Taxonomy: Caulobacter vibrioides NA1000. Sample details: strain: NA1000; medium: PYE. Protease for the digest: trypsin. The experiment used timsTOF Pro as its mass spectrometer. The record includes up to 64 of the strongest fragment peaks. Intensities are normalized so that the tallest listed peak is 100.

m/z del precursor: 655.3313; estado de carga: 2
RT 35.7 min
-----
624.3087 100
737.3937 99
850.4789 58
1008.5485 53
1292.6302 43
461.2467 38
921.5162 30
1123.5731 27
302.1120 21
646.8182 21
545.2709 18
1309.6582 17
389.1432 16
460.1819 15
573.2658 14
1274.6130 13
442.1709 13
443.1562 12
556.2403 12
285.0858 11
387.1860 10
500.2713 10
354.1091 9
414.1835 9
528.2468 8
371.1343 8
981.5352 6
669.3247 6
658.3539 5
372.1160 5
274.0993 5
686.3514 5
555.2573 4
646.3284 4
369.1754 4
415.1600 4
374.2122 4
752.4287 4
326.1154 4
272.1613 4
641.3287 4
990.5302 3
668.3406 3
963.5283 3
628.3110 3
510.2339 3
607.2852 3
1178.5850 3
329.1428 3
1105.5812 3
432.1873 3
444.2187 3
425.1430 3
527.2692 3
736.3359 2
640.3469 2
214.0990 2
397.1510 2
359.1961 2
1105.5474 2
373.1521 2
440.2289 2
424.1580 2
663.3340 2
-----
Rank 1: WDSALLYSQAR
ID confidence: 0.99
Lower-ranked matches: -
Modifications: none
Calculated mass: 1308.6463 Da
Precursor mass error: +1.4 ppm
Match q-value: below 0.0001
From protein: TonB-dependent outer membrane receptor (CCNA_01034, A0A0H3C8G9)
Organism: Caulobacter vibrioides
Interpreted peaks:
-----
624.3087 100 y5
737.3937 99 y6
850.4789 58 y7
1008.5485 53 y9
1292.6302 43 ?
461.2467 38 y4
921.5162 30 y8
1123.5731 27 y10
302.1120 21 b2
646.8182 21 precursor-NH3 2+
545.2709 18 a5
1309.6582 17 precursor
389.1432 16 b3
460.1819 15 b4
573.2658 14 b5
1274.6130 13 ?
442.1709 13 b4-H2O
443.1562 12 ?
556.2403 12 ?
285.0858 11 ?
387.1860 10 int(DSAL)
500.2713 10 ?
354.1091 9 ?
414.1835 9 ?
528.2468 8 ?
371.1343 8 b3-H2O
981.5352 6 ?
669.3247 6 ?
658.3539 5 a6
372.1160 5 ?
274.0993 5 ?
686.3514 5 b6
555.2573 4 b5-H2O
646.3284 4 precursor-H2O 2+
369.1754 4 ?
415.1600 4 ?
374.2122 4 y3
752.4287 4 ?
326.1154 4 ?
272.1613 4 int(SAL)
641.3287 4 ?
990.5302 3 y9-H2O
668.3406 3 b6-H2O
963.5283 3 ?
628.3110 3 ?
510.2339 3 ?
607.2852 3 y5-NH3
1178.5850 3 ?
329.1428 3 ?
1105.5812 3 ?
432.1873 3 a4
444.2187 3 y4-NH3
425.1430 3 ?
527.2692 3 ?
736.3359 2 ?
640.3469 2 ?
214.0990 2 ?
397.1510 2 ?
359.1961 2 ?
1105.5474 2 ?
373.1521 2 ?
440.2289 2 ?
424.1580 2 ?
663.3340 2 ?
-----